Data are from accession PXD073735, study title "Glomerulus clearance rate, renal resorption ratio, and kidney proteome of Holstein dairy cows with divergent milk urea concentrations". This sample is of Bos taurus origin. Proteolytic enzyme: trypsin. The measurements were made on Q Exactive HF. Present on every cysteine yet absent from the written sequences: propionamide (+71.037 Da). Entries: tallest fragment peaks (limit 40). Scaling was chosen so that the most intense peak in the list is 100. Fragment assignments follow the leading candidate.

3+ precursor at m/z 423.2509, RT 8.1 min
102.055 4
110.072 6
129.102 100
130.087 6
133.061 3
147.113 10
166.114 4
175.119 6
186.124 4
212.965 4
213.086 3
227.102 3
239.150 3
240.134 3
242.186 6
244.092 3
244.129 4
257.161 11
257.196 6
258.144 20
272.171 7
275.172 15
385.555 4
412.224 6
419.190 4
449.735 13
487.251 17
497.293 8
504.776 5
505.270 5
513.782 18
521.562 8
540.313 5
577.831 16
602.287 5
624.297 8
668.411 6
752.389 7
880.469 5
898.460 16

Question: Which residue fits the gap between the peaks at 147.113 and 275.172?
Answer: Observed difference: 128.059. Matching residue: glutamine (Q). Residue mass: 128.059.

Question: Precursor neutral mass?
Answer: Using (m/z − 1.00728) × 3, the mass is 1266.731 Da.

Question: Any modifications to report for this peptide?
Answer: Modifications to report: none.

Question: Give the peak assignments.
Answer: 147.113: y1 +K | 275.172: y2 +Q | 487.251: y4 +PD | 244.129: y4 2+ | 898.460: y8 | 449.735: y8 2+ | 513.782: y9 2+ +K | 577.831: y10 2+ +K | 385.555: y10 3+ | 242.186: b2 +IK | 497.293: b9 2+ | 129.102: y1-H2O | 130.087: y1-NH3 | 257.161: y2-H2O | 258.144: y2-NH3 | 504.776: y9-H2O 2+ | 505.270: y9-NH3 2+ | 186.124: internal GK | 213.086: internal PD | 227.102: internal PE | 244.092: internal DQ | 257.196: internal KK | 624.297: internal PEGKPD | 102.055: imm(E)

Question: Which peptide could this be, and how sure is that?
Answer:
1. IKKPEGKPDQK (99%)